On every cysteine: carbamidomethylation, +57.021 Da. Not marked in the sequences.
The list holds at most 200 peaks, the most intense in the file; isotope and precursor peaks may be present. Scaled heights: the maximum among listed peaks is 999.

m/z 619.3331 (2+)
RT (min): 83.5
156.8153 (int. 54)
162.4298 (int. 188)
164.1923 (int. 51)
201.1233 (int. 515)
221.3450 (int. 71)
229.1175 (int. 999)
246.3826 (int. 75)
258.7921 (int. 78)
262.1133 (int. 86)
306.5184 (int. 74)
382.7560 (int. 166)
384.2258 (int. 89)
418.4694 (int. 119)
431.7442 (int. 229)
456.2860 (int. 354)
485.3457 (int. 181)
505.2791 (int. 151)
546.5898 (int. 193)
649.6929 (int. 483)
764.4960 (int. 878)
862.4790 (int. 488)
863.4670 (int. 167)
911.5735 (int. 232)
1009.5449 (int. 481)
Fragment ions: 201.12 [a_2+] | 229.12 [b_2+] | 382.76 [y_7-H3PO4++] | 431.74 [y_7++] | 456.29 [y_8-H3PO4++] | 485.35 [y_4+] | 505.28 [y_8++] | 764.50 [y_7-H3PO4+] | 862.48 [y_7+] | 911.57 [y_8-H3PO4+] | 1009.54 [y_8+]
Top candidate: VEFPLS(ph)PLKK
Confidence: 0.90
Competing matches: none close
Molecular formula: C56H93N12O17P
Error: -0.2 ppm
Bonds covered: 3 of 9
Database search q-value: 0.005
Measured neutral mass: 1236.652 Da
Order not fixed by the main ion series: V1-E2, P4-S6, P7-K10

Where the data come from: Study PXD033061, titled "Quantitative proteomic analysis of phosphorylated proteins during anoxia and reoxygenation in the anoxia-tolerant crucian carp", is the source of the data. The sample under study is from Carassius carassius. The enzyme used for digestion was trypsin. Run on Q Exactive.